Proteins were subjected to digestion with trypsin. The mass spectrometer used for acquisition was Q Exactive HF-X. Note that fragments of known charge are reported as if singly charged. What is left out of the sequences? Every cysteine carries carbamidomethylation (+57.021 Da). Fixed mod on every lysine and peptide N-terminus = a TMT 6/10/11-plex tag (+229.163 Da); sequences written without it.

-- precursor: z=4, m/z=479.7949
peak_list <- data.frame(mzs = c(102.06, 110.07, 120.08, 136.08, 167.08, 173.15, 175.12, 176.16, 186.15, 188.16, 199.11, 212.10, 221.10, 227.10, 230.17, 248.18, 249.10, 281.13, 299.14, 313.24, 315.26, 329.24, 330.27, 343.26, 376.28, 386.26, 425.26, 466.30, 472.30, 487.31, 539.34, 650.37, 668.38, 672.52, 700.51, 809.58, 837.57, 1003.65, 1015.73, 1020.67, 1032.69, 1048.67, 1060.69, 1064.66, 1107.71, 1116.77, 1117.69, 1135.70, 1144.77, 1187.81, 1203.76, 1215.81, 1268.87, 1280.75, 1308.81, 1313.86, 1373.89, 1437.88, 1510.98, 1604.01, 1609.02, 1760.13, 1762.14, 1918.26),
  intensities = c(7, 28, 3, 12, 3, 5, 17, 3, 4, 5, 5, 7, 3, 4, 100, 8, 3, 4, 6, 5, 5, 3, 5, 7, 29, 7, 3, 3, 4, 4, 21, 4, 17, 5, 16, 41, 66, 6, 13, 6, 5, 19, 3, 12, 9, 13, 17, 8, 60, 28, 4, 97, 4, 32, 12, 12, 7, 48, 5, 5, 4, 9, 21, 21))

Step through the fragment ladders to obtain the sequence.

Precursor m/z 479.7949 at 4+ works out to 1915.150 Da neutral mass.

Reading from the C-terminal end, the y series starts at water plus a proton (19.018):
y1 376.28: +357.26 = K(+229.16)
y2 539.34: +163.06 = Y
y3 668.38: +129.04 = E
Last y ion to whole peptide (MH+): 1247.78 = a gap (residues unknown)

b series from the N-terminal end, starting value H+ (1.007):
b1 343.26: +342.25 = L/I with the terminal +229.16
b2 700.51: +357.25 = K(+229.16)
b3 837.57: +137.06 = H
b5 1048.67: +211.10 = a gap consistent with N + P
b6 1135.70: +87.03 = S

b 1135.70 plus y 668.38 differs from the neutral mass plus two protons by 113.09 = L/I

So far the sequence reads LKH[211.10]SLEYK, with masses in place of the unread parts. Any L could be I.

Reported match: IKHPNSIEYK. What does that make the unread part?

Gap 211.10 -> PN (211.096)
Calculated mass 1915.150 Da; observed 1915.150 Da.

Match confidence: very high, 99%
Assignments: 102.06 (imm(E)), 110.07 (imm(H)), 136.08 (imm(Y)), 230.17 (whole tag), 281.13 (internal-PNS-18), 299.14 (internal-PNS), 315.26 (a1), 343.26 (b1), 376.28 (y1), 539.34 (y2), 650.37 (y3-18), 668.38 (y3), 672.52 (a2), 700.51 (b2), 809.58 (a3), 837.57 (b3), 1020.67 (a5), 1048.67 (b5), 1107.71 (a6), 1117.69 (b6-18), 1135.70 (b6)